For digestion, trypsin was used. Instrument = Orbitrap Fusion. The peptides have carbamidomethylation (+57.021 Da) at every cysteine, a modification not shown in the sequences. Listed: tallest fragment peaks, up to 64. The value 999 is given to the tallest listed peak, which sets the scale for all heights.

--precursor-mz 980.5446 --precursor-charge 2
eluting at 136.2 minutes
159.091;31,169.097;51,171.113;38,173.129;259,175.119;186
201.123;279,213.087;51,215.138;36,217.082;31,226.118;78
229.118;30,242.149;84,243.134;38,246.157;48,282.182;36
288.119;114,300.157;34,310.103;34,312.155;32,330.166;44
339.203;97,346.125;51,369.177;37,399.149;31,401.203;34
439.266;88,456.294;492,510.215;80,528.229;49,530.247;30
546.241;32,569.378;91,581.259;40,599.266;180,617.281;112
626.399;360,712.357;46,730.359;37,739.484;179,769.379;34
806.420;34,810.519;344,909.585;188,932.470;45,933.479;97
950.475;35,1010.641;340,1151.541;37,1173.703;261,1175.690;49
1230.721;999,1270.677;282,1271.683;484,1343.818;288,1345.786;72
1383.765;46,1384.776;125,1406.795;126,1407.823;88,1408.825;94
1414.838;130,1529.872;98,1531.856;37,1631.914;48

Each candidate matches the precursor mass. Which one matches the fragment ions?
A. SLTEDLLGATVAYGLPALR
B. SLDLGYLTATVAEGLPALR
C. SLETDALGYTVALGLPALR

Answer: C, SLETDALGYTVALGLPALR. The b and y ions that match come to 8 for A, 6 for B and 18 for C.

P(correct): 99%
Assigned peaks: {"1230.721": "y12", "456.294": "y4", "626.399": "y6", "810.519": "y8", "1010.641": "y10", "1343.818": "y13", "201.123": "b2", "1173.703": "y11", "173.129": "a2", "909.585": "y9", "175.119": "y1", "599.266": "b6-H2O", "739.484": "y7", "1414.838": "y14", "288.119": "int TDA", "617.281": "b6", "1529.872": "y15", "339.203": "int GLPA", "569.378": "y5", "439.266": "y4-NH3", "242.149": "int ALG", "346.125": "int ETD", "169.097": "int PA", "528.229": "b5-H2O", "712.357": "b7-H2O", "330.166": "b3", "171.113": "int LG", "243.134": "int LE", "730.359": "b7", "215.138": "int LE-CO", "282.182": "int LPA", "769.379": "b8-H2O", "300.157": "int DAL", "401.203": "int TDAL", "546.241": "b5", "312.155": "b3-H2O", "217.082": "int TD"}